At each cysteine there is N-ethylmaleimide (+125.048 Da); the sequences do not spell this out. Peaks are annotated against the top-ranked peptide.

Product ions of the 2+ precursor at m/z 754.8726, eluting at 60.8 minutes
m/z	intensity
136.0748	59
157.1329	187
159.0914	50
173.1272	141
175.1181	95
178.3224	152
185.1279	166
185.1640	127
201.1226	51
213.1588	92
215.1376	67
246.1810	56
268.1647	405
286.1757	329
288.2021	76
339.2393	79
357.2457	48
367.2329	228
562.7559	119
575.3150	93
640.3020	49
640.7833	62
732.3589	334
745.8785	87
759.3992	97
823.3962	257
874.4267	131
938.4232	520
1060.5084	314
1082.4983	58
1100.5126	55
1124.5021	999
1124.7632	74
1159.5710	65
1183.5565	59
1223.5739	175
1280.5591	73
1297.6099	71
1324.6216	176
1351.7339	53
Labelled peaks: y(1) = 175.1181, y(2) = 288.2021, y(5) = 575.3150, y(7) = 823.3962, y(8) = 938.4232, y(9) = 1124.5021, y(9)^2 = 562.7559, y(10) = 1223.5739, y(11) = 1324.6216, b(2) = 185.1279, b(3) = 286.1757, y(7)-CH4SO = 759.3992, y(8)-CH4SO = 874.4267, y(9)-CH4SO = 1060.5084, y(10)-CH4SO = 1159.5710, b(3)-H2O = 268.1647, b(4)-H2O = 367.2329, a(2) = 157.1329, int. TV-CO = 173.1272, int. TV = 201.1226, int. LT = 215.1376, imm(W) = 159.0914
Top hit: ALTVWDTM(ox)TGEIR
Est. probability: 0.99
Other contenders: none in contention
PTMs: oxidation on M8; Formula: C65H105N17O22S; Theoretical neutral mass: 1507.7341 Da; Error: -2.3 ppm; Bonds covered: 8 of 12; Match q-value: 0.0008

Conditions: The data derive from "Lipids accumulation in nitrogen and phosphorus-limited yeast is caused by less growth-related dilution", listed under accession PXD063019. Organisms in this study: Yarrowia lipolytica and Rhodotorula toruloides. Sample details: strain: IFO0880; material: cells; method: label-free data-dependent acquisition, Orbitrap Fusion Lumos. Digest: trypsin. Fragmentation mode: HCD.